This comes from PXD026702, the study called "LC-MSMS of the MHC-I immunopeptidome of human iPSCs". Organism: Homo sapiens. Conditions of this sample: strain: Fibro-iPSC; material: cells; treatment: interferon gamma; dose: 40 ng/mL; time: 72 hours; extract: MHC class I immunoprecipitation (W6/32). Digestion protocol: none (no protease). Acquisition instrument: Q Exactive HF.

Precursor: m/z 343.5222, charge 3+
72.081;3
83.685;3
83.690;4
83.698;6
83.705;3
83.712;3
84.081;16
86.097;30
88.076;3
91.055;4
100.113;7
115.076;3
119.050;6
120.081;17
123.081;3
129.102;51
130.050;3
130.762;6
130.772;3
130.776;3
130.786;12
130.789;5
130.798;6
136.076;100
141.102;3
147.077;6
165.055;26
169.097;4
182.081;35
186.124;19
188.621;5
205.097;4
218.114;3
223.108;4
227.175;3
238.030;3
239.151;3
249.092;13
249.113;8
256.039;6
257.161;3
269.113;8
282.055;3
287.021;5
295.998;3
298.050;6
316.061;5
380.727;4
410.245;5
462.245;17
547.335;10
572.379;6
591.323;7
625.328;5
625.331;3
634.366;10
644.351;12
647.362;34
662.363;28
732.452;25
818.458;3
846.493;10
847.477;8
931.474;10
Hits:
1. GKAFSRISY, probability 0.70
2. GKAFIRSSY, probability 0.25
Different peptides fit this precursor.
Fragment assignments under the best match: 182.081 is y1, 269.113 is y2, 625.331 is y5, 186.124 is b2, 257.161 is b3, 647.362 is b6, 380.727 is b7++, 847.477 is b8, 169.097 is b2-NH3, 239.151 is b3-H2O, 120.081 is b3-H2O++, 462.245 is internal-AFSR, 84.081 is immonium K-NH3, 86.097 is immonium L/I, 136.076 is immonium Y